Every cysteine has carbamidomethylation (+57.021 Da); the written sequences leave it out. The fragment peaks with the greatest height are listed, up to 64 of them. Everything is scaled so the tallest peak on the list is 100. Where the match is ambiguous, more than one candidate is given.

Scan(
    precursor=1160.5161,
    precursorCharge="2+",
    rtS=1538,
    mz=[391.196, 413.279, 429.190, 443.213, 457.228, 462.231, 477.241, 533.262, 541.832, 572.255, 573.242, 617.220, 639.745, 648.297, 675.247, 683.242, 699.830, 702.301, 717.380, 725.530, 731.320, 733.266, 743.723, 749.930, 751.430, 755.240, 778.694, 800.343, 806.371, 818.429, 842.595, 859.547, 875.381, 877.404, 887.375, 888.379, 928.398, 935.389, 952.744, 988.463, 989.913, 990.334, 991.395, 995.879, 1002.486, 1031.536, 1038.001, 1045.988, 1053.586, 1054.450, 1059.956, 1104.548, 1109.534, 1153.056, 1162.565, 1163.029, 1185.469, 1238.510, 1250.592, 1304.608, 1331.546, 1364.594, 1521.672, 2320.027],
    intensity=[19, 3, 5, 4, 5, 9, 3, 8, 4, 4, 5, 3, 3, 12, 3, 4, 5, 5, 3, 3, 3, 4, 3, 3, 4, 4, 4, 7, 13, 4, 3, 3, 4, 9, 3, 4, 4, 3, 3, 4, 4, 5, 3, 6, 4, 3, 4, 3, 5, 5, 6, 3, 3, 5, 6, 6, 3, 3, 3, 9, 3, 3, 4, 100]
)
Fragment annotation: y3 +SER (391.196), y4 +A (462.231), y5 +A (533.262), y6 +D (648.297), y8 +SA (806.371), y9 +A (877.404), y13 (1304.608), y19++ (989.913), y20++ +E (1054.450), b4 (457.228), b5 +D (572.255), b7 +PM (800.343), b8 +S (887.375), y7-NH3 (702.301), precursor (2320.027)
Peptide: LVEDDPMSEGEQIASADAASER 99%
Modified residues: none
Mass error: +0.2 ppm
Explained intensity: 53%
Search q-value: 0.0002
Neutral mass: 2319.018 Da

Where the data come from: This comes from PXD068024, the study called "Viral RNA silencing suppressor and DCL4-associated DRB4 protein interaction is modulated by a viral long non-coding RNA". The sample derives from Nicotiana benthamiana. Sample conditions: material: leaf; treatment: TurboID-EYFP-p14 (bait); extract: streptavidin enrichment of biotinylated proteins; dose: 200 µM biotin; time: 40 h post-infiltration plus 6 h biotin; method: timsTOF Pro 2, DDA. The digesting enzyme was trypsin.